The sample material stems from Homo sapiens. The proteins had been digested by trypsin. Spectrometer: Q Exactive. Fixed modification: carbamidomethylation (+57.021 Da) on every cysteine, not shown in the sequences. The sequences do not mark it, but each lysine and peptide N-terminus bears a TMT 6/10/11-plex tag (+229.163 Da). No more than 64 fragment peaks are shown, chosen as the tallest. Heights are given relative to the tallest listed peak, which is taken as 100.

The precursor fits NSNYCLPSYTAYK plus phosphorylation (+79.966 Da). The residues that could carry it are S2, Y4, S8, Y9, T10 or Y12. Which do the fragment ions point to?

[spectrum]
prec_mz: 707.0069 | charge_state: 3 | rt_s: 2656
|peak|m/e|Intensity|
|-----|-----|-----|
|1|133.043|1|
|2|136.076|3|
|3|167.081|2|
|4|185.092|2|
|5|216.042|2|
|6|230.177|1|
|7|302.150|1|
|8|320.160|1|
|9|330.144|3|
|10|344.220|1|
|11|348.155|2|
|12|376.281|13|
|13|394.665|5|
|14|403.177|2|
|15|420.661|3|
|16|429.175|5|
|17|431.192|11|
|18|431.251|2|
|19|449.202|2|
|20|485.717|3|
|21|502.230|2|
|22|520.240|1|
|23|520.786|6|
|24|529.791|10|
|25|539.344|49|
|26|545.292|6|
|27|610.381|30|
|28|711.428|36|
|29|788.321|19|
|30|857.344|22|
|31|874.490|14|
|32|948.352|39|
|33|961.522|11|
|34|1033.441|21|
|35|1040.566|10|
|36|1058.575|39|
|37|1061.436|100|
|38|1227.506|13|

The residue carrying it is Y4: NSNY[Phospho]CLPSYTAYK. Y4 accounts for b2 at 431.251 and b3 at 545.292, which S2 cannot do. It is Y4, and not S8, that fits b5 at 948.352, y7 at 1058.575 and b6 at 1061.436. The ions b5 at 948.352, y7 at 1058.575 and b6 at 1061.436 fit Y4 and not Y9.

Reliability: 99%
Explained peaks:
| m/z | ion |
|---|---|
| 133.04 | immonium C(cam) |
| 136.08 | immonium Y |
| 167.08 | internal PS-H2O |
| 185.09 | internal PS |
| 216.04 | immonium Y(ph) |
| 330.14 | internal PSY-H2O |
| 344.22 | b1 |
| 348.16 | internal PSY |
| 376.28 | y1 |
| 431.25 | b2 |
| 449.20 | internal PSYT |
| 520.24 | internal PSYTA |
| 520.79 | y7-H2O^2 |
| 529.79 | y7^2 |
| 539.34 | y2 |
| 545.29 | b3 |
| 610.38 | y3 |
| 711.43 | y4 |
| 788.32 | b4 |
| 874.49 | y5 |
| 948.35 | b5 |
| 961.52 | y6 |
| 1033.44 | a6 |
| 1040.57 | y7-H2O |
| 1058.58 | y7 |
| 1061.44 | b6 |
| 1227.51 | b8-H2O |